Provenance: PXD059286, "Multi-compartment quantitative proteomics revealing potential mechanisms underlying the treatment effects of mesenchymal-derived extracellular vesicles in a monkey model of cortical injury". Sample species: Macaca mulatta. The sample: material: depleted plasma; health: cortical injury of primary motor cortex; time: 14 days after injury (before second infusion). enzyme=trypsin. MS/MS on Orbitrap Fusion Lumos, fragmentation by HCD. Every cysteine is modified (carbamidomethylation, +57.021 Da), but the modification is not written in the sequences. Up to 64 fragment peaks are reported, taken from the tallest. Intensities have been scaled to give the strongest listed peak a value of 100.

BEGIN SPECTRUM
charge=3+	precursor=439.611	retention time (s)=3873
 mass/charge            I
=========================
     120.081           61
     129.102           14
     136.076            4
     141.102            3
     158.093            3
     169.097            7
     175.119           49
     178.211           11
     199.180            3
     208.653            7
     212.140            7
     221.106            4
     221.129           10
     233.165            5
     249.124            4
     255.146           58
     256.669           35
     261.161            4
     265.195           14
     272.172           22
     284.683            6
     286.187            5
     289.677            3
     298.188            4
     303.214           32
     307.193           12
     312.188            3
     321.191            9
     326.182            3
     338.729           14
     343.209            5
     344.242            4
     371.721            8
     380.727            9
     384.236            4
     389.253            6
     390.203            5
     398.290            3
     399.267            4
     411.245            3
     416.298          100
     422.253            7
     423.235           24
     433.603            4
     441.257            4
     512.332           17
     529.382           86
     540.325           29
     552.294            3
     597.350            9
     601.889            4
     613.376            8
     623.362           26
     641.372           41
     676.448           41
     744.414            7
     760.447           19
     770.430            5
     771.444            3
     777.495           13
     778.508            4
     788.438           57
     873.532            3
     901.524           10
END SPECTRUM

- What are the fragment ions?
  y1 +R (175.12), y2 +K (303.21), y3 +L (416.30), y3++ (208.65), y4 +L (529.38), y4++ (265.20), y5 +F (676.45), y5++ (338.73), y6 +T (777.50), y6++ (389.25), y10++ (601.89), b4 (384.24), b5 +G (441.26), b5++ (221.13), b6 +V (540.33), b7 +T (641.37), b7++ (321.19), b8 +F (788.44), b9 +L (901.52), y1-NH3 (158.09), y2-NH3 (286.19), y3-H2O (398.29), y3-NH3 (399.27), b7-H2O (623.36), b7-H2O++ (312.19), b8-H2O (770.43), a6 (512.33), a7 (613.38), a8 (760.45), a9 (873.53), prec-H2O+++ (433.60), int FL-CO (233.17), int TF (249.12), int FL (261.16), immonium F (120.08)

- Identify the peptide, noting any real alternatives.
  GGLRGVTFLLKR - 99%

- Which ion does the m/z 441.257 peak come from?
  You are looking at b5 at m/z 441.257, which corresponds to the first 5 residues (GGLRG), charge 1+.

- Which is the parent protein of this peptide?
  Alpha-1-B glycoprotein (A1BG, F7FJQ0), residues 189 to 200 (not unique: other genes encoding it, 1).

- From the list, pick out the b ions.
  b4, b5, b6, b7, b8 and b9.